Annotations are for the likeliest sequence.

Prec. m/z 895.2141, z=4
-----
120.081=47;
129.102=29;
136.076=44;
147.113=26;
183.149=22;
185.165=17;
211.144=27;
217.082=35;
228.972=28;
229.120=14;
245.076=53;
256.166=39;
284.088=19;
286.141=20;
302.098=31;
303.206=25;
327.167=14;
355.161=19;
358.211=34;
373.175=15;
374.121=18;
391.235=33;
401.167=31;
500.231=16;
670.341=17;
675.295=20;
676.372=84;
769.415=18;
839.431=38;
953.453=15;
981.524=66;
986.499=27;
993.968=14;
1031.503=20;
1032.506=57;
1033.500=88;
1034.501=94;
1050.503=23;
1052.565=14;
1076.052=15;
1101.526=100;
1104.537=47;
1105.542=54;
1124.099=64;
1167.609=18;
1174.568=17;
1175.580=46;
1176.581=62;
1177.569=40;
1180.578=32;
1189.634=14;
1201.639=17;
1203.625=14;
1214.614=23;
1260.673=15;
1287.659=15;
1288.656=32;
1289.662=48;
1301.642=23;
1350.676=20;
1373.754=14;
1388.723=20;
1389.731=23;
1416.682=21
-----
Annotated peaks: {"129.102": "y1-H2O", "136.076": "Y immonium", "147.113": "y1", "256.166": "b3", "303.206": "y3", "670.341": "b7", "769.415": "b8", "981.524": "y19 2+", "1052.565": "y10", "1124.099": "y22 2+", "1167.609": "y23 2+", "1189.634": "y11", "1260.673": "y12", "1373.754": "y13"}
Candidate peptides:
1) AALVEDAVVGTM[+15.9949]ASPSTPGTAYVLAHHVLGEVN[+0.9840]GVK (prob. 0.80)

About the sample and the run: Experimental condition: organism: Metallosphaera javensis and Candidatus Micrarchaeota ARM-1; material: whole cells; treatment: co-culture with symbiont ARM-1. The digest was prepared with trypsin. Fragmentation was carried out by HCD, with Orbitrap Exploris 480 as the instrument.